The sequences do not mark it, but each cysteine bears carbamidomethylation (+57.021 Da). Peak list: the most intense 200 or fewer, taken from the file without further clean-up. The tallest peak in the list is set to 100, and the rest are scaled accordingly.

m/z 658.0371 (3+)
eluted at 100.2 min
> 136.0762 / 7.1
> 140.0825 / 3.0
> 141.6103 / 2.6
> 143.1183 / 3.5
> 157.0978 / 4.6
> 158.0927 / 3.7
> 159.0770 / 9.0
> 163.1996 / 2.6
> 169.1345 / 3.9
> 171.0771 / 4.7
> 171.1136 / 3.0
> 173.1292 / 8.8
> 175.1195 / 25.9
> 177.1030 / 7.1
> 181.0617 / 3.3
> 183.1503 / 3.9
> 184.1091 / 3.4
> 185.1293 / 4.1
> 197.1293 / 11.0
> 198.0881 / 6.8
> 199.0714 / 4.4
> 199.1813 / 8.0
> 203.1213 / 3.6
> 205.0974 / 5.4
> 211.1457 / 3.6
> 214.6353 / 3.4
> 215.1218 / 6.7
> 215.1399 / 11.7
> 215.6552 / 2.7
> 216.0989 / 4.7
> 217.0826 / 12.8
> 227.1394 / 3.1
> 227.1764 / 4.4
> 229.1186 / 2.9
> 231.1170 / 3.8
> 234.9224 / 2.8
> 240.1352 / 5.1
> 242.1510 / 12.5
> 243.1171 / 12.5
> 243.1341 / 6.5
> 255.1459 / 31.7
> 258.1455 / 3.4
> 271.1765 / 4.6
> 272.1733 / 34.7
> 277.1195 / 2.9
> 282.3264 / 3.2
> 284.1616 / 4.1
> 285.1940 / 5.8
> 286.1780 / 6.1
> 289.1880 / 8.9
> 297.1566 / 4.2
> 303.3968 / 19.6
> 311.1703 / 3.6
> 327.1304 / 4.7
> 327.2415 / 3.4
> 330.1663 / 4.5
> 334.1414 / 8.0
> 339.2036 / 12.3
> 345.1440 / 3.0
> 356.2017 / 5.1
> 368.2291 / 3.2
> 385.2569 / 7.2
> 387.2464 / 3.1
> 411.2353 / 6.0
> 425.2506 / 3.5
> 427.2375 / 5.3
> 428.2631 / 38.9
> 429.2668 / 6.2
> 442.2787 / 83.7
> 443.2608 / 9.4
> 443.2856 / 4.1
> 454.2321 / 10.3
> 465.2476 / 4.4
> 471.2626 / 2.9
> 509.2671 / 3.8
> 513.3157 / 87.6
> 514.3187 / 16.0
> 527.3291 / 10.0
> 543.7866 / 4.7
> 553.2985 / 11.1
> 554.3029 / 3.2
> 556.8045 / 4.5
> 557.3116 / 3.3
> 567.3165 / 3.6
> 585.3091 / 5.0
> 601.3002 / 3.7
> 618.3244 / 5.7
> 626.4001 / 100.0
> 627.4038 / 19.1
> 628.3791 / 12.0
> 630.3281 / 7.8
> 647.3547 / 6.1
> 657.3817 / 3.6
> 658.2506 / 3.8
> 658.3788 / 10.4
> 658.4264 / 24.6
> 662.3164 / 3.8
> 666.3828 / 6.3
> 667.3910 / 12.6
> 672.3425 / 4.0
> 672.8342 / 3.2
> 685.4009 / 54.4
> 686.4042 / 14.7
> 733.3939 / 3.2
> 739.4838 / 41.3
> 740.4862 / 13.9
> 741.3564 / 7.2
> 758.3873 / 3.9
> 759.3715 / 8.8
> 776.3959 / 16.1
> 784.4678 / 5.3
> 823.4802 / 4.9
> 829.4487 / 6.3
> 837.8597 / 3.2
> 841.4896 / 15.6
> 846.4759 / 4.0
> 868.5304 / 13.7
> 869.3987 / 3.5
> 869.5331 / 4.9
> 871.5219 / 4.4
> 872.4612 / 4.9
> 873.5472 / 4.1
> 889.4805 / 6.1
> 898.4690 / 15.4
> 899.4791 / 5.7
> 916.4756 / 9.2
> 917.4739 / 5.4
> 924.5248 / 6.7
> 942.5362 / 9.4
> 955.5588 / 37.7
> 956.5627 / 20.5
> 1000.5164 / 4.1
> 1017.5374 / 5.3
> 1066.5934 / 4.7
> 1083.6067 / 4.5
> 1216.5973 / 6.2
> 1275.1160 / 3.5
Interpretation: SALK(+43.01)GFELQSEIIAGIPR (prob. 90%)
Mods: carbamylation on K4
Molecular formula: C88H146N24O27
Error: +5.3 ppm
Explained intensity: 58%
Measured neutral mass: 1971.089 Da
Order not fixed by the main ion series: S1-A2, L3-K4, G5-F6
Annotation:
m/z 143.1183: int(GI-CO)
m/z 158.0927: y(1)-NH3
m/z 159.0770: b(2)
m/z 171.1136: int(GI)
m/z 175.1195: y(1)
m/z 177.1030: int(GF-CO)
m/z 183.1503: int(IP-CO)
m/z 185.1293: int(AL)
m/z 198.0881: int(QS-H2O)
m/z 199.0714: int(SE-H2O)
m/z 199.1813: int(II-CO)
m/z 205.0974: int(GF)
m/z 211.1457: int(IP)
m/z 215.1399: int(EL-CO)
m/z 216.0989: int(QS)
m/z 217.0826: int(SE)
m/z 227.1764: int(II)
m/z 242.1510: int(LQ)
m/z 243.1341: int(EL)
m/z 255.1459: y(2)-NH3
m/z 272.1733: y(2)
m/z 277.1195: int(FE)
m/z 285.1940: int(LK(+43.01))
m/z 327.1304: int(QSE-H2O)
m/z 330.1663: int(SEI)
m/z 334.1414: int(GFE)
m/z 339.2036: int(AGIP)
m/z 345.1440: int(QSE)
m/z 368.2291: y(3)-NH3
m/z 385.2569: y(3)
m/z 425.2506: b(4)-H2O
m/z 442.2787: y(4)
m/z 443.2608: b(4)
m/z 443.2856: y(4) M+1
m/z 513.3157: y(5)
m/z 514.3187: y(5) M+1
m/z 543.7866: b(10)-H2O++
m/z 626.4001: y(6)
m/z 627.4038: y(6) M+1
m/z 630.3281: b(6)-NH3
m/z 647.3547: b(6)
m/z 739.4838: y(7)
m/z 740.4862: y(7) M+1
m/z 758.3873: b(7)-H2O
m/z 759.3715: b(7)-NH3
m/z 776.3959: b(7)
m/z 868.5304: y(8)
m/z 869.5331: y(8) M+1
m/z 872.4612: b(8)-NH3
m/z 889.4805: b(8)
m/z 955.5588: y(9)
m/z 956.5627: y(9) M+1
m/z 1000.5164: b(9)-NH3
m/z 1017.5374: b(9)
m/z 1066.5934: y(10)-NH3
m/z 1216.5973: b(11)-NH3

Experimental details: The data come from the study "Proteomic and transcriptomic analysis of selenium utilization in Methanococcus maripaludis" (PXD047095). Sample species: Methanococcus maripaludis. The sample: strain: JJ (DSM 2067); genome: CP026606; material: cells; medium: McSe medium. The digesting enzyme was trypsin. Fragment spectra were generated by HCD and measured on Q Exactive.